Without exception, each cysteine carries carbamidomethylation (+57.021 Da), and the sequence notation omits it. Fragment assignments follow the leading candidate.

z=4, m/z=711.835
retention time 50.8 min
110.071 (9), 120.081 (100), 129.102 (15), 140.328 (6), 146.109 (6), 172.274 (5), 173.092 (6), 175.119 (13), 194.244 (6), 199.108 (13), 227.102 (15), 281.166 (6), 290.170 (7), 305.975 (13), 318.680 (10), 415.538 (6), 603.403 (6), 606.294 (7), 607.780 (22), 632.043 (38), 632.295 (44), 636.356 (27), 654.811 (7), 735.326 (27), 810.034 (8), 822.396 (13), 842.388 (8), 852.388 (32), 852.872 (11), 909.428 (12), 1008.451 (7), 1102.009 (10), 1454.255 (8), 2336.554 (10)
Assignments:
y1 +R 175.119
y5^2 290.170
y6 +G 636.356
y6^2 318.680
y13^2 735.326
y15^2 +PH 852.388
y16^3 +L 606.294
y18^2 +AQ 1008.451
y21^3 +PEW 810.034
y22^3 +P 842.388
y22^4 632.043
b2 +AT 173.092
int. PE-CO 199.108
int. PE 227.102
imm(H) 110.071
imm(F) 120.081
y22^4+i 632.295
Likeliest peptide: ATFPPEWAQLPHHDSYDSEGPHGLR
Confidence: good, 90%
Modified residues: none
Molecular formula: C128H178N36O39
Calculated mass: 2843.3052 Da
Backbone bonds with an ion: 10 of 24
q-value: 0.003
Protein: Gamma-glutamylaminecyclotransferase (GGACT, Q9BVM4)
Taxon: Homo sapiens

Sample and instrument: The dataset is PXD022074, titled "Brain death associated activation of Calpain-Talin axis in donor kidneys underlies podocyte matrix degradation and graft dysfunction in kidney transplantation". Sample origin: Homo sapiens. Cleavage enzyme: trypsin. The measurements were made on Q Exactive HF.